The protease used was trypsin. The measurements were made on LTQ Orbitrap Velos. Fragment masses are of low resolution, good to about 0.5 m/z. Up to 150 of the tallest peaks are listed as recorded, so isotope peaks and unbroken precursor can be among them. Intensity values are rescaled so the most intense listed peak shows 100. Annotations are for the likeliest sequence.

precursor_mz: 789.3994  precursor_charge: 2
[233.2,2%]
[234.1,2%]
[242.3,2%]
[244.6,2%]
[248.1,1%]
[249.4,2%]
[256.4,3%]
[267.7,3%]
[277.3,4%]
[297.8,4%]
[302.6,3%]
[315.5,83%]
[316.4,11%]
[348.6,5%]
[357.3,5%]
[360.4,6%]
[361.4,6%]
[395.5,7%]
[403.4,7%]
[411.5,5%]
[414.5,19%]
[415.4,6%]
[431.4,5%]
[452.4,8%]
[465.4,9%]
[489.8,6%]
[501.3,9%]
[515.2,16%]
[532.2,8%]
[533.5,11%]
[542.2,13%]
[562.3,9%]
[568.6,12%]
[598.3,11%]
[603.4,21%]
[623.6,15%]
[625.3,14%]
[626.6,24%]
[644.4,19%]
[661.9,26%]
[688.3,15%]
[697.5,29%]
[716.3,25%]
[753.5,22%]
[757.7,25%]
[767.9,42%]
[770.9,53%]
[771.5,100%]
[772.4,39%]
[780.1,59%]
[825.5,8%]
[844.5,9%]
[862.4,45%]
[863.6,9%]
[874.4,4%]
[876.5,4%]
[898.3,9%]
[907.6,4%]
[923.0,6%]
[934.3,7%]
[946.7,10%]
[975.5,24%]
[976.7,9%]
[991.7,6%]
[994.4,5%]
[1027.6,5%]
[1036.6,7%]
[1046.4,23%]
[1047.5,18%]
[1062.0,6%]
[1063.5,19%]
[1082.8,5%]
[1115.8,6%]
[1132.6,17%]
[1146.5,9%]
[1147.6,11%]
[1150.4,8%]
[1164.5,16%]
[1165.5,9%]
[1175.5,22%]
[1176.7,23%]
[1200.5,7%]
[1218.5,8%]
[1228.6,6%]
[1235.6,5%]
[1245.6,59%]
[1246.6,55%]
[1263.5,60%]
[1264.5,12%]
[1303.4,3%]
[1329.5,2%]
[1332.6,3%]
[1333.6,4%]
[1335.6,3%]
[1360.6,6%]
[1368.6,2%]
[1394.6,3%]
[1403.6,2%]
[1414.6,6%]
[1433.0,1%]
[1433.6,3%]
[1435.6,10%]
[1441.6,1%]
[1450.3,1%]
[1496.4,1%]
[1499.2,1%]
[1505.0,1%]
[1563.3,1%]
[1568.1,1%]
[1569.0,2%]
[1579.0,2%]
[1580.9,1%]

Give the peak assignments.
315.5 y3+ +PAK
515.2 y5+ +TV
644.4 y6+ +E
862.4 y7+ +W(+31.99)
975.5 y8+ +L
1046.4 y9+ +A
1175.5 y10+ +E
661.9 y11++ +M(+15.99)
697.5 y12++ +A
403.4 b4+
532.2 b5+ +E
603.4 b6+ +A
716.3 b7+ +L
934.3 b8+ +W(+31.99)
1063.5 b9+ +E
1164.5 b10+ +T
1263.5 b11+ +V
1360.6 b12+ +P
844.5 y7-H2O+
1146.5 b10-H2O+
1245.6 b11-H2O+
1235.6 a11+
1332.6 a12+
780.1 p-H2O++
863.6 y7+ 13C
976.7 y8+ 13C
1047.5 y9+ 13C
1165.5 b10+ 13C
1246.6 b11-H2O+ 13C
1264.5 b11+ 13C

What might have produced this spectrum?
LAAM(+15.99)EALW(+31.99)ETVPAK
How sure: 90%